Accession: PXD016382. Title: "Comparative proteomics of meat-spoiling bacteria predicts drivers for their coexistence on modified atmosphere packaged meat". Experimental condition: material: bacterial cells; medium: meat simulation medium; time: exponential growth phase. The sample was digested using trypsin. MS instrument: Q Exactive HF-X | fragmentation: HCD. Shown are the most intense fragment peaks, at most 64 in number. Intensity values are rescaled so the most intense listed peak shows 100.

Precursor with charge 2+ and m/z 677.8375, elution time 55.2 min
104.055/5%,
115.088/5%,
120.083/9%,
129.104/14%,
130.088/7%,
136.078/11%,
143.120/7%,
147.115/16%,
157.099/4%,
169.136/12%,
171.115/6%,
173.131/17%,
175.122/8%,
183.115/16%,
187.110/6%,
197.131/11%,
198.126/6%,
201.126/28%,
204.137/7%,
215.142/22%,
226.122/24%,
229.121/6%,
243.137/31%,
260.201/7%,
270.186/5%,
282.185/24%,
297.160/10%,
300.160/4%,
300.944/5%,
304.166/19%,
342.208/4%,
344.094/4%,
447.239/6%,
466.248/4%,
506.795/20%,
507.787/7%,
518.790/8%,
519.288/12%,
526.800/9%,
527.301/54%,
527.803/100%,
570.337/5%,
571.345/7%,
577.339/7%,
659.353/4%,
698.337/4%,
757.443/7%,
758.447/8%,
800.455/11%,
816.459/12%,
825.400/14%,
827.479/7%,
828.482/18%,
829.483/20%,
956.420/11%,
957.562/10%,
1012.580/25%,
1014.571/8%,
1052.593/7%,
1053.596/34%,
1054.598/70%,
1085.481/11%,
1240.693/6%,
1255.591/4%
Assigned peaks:
mz,ion
147.12,y1 +K
204.14,y2 +G
447.24,y4 +GW
825.40,y8
1085.48,y10 +EM
1255.59,y12 +GI
157.10,b2 +VG
270.19,b3 +I
130.09,y1-17
187.11,y2-17
129.10,a2
104.06,Imm-M
120.08,Imm-F
Candidates:
* VGIEMGSSFGWGK (0.90)
PTMs: none; Molecular formula: C61H91N15O18S; Calculated mass: 1353.6387 Da; Backbone bonds with an ion: 7 of 12; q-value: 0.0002; Neutral mass: 1353.660 Da